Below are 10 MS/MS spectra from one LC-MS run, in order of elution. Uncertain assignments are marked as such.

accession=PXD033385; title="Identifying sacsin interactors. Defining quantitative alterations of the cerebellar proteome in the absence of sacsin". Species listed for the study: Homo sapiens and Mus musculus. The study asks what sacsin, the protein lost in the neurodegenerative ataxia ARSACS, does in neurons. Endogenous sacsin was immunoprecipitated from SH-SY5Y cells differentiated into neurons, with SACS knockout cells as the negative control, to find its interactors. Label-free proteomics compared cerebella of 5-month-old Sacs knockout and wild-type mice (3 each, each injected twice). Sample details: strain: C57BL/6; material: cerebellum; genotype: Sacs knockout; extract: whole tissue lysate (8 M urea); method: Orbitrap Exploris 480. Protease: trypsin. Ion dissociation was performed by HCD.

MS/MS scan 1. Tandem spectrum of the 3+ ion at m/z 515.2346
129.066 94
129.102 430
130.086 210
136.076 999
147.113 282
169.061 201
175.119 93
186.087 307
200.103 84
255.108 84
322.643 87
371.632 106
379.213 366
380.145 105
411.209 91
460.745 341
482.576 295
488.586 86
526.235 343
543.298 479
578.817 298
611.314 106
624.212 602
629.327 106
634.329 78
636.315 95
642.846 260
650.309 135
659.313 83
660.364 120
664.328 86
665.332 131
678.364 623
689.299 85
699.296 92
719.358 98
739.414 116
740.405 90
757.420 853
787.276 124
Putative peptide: GRS[+79.9663]QDYPDRLEK (0.85); something unlisted (0.15)
Identified fragments: 147.11 y1 +K | 660.36 y5 | 757.42 y6 +P | 379.21 y6^2+ | 460.75 y7^2+ +Y | 624.21 b5 | 787.28 b6 +Y | 699.30 b11^2+ | 129.10 y1-H2O | 130.09 y1-NH3 | 739.41 y6-H2O | 411.21 b4-H3PO4 | 526.24 b5-H3PO4 | 689.30 b6-H3PO4 | 650.31 b11-H3PO4^2+ | 482.58 precursor-H3PO4^3+ | 611.31 internal PDRLE | 136.08 immonium Y

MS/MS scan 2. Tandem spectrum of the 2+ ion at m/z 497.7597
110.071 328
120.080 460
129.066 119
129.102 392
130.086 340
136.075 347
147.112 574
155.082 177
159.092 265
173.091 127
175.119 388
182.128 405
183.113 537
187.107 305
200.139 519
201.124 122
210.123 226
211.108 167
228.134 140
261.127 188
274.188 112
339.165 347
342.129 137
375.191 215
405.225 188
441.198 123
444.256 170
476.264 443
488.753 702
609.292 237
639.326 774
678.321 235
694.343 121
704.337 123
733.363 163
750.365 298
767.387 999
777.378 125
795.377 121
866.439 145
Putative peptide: QVQYAMVR (0.99)
Identified fragments: 175.12 y1 +R | 274.19 y2 +V | 405.23 y3 +M | 476.26 y4 +A | 639.33 y5 +Y | 767.39 y6 +Q | 228.13 b2 +QV | 750.37 y6-NH3 | 210.12 b2-H2O | 211.11 b2-NH3 | 339.17 b3-NH3 | 200.14 a2 | 488.75 precursor-H2O^2+ | 136.08 immonium Y

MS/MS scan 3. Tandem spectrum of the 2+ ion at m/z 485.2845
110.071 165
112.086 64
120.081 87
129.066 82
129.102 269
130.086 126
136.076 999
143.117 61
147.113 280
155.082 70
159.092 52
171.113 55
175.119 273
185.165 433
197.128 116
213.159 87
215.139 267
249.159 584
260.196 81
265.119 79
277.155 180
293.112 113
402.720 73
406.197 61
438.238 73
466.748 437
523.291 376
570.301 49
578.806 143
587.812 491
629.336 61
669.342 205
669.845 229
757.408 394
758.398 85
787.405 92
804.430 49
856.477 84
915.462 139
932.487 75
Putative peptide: LVGPVEEVK (0.70); something unlisted (0.30)
Identified fragments: 147.11 y1 +K | 757.41 y7 | 856.48 y8 +V | 213.16 b2 +LV | 129.10 y1-H2O | 130.09 y1-NH3 | 185.17 a2

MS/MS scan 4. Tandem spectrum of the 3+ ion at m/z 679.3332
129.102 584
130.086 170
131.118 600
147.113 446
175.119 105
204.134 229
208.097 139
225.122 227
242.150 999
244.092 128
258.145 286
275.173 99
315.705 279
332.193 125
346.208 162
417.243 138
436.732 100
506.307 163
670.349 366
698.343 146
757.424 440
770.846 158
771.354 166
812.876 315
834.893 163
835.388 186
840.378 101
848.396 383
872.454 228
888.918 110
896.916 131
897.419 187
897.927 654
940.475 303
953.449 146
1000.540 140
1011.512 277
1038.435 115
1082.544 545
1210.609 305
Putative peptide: unknown

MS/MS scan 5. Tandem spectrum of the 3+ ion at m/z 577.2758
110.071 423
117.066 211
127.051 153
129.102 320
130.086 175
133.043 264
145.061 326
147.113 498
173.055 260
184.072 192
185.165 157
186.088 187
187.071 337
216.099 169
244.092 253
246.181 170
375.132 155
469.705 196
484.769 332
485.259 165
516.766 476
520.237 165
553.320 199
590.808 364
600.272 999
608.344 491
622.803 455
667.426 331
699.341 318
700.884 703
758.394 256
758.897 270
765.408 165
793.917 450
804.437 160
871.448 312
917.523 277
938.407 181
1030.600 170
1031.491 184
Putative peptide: DGAELPDPDRM[+15.9949]VVSGR (0.30); DGAELPDP[+15.9949]DRMVVSGR (0.05); something unlisted (0.65)
Localization is not certain.
Identified fragments (first sequence): 516.77 y9^2+ | 622.80 y11^2+ +PD | 173.06 b2 +DG | 244.09 b3 +A | 484.77 y9-CH4SO^2+ | 590.81 y11-CH4SO^2+ | 145.06 a2 | 216.10 a3

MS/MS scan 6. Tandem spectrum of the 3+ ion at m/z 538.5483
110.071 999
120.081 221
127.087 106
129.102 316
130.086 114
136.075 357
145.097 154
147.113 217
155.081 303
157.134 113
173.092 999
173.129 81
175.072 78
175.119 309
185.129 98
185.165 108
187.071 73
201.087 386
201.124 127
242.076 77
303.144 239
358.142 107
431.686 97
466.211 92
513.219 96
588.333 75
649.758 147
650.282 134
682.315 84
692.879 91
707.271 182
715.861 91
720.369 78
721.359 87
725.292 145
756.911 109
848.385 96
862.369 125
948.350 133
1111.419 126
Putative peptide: AEDSGEYHC[+57.0215]VYHF (0.99)
Identified fragments: 303.14 y2 +HF | 466.21 y3 +Y | 862.37 y6 +HC[+57.0215]V | 431.69 y6^2+ | 513.22 y7^2+ +Y | 649.76 y10^2+ +SGE | 707.27 y11^2+ +D | 201.09 b2 +AE | 173.09 a2 | 187.07 internal GE | 110.07 immonium H | 120.08 immonium F | 136.08 immonium Y

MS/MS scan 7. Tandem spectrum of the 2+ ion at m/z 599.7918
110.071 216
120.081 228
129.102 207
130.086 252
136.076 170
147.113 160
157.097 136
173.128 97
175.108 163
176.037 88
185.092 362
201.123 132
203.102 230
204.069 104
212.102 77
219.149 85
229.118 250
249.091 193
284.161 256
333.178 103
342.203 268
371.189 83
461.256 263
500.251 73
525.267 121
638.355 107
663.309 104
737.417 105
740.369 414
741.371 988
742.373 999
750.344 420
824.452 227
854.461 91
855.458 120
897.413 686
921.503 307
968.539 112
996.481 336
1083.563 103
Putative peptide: TTVFSCNLGEK (0.99)
Identified fragments: 147.11 y1 +K | 333.18 y3 +GE | 663.31 y6 +CNL | 750.34 y7 +S | 897.41 y8 +F | 996.48 y9 +V | 203.10 b2 +TT | 129.10 y1-H2O | 130.09 y1-NH3 | 185.09 b2-H2O | 284.16 b3-H2O | 175.11 a2 | 120.08 immonium F

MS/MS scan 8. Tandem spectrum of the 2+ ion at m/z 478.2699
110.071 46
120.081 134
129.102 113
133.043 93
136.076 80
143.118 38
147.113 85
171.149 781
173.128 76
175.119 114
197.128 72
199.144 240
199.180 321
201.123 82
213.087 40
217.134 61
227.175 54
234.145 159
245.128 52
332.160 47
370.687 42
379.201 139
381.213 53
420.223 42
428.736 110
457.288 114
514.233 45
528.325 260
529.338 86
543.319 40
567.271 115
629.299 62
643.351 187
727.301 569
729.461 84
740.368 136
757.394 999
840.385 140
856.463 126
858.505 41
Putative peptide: VVNDAGRPK (0.99)
Identified fragments: 147.11 y1 +K | 457.29 y4 +GRP | 528.33 y5 +A | 643.35 y6 +D | 757.39 y7 +N | 379.20 y7^2+ | 856.46 y8 +V | 428.74 y8^2+ | 199.14 b2 +VV | 129.10 y1-H2O | 740.37 y7-NH3 | 370.69 y7-NH3^2+ | 420.22 y8-NH3^2+ | 171.15 a2

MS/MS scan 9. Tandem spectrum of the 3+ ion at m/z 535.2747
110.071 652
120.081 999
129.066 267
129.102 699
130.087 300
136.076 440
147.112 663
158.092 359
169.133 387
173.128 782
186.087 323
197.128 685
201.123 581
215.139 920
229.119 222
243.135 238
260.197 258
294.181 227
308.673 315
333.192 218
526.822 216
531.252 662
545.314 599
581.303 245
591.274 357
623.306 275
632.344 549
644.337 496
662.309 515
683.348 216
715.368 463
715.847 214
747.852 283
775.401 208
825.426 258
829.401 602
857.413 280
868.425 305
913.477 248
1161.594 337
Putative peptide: VTNGAFTGE[-18.0106]ISPGMIK (0.30); VTNGAFT[-18.0106]GEISPGMIK (0.10); something unlisted (0.60)
Localization is not certain.
Identified fragments (first sequence): 147.11 y1 +K | 260.20 y2 +I | 545.31 y5 +PGM | 632.34 y6 +S | 913.48 y9 +GE[-18.0106]I | 1161.59 y11 +FT | 581.30 y11^2+ | 201.12 b2 +VT | 129.10 y1-H2O | 130.09 y1-NH3 | 173.13 a2 | 120.08 immonium F

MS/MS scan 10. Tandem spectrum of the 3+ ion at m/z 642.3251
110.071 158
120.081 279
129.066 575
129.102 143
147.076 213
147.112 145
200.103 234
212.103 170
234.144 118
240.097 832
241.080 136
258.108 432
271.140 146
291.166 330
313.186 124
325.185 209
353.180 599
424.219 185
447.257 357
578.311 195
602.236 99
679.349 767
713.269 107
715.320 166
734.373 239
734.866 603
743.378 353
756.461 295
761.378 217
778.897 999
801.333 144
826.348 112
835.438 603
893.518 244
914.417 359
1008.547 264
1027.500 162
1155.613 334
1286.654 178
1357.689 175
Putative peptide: unassigned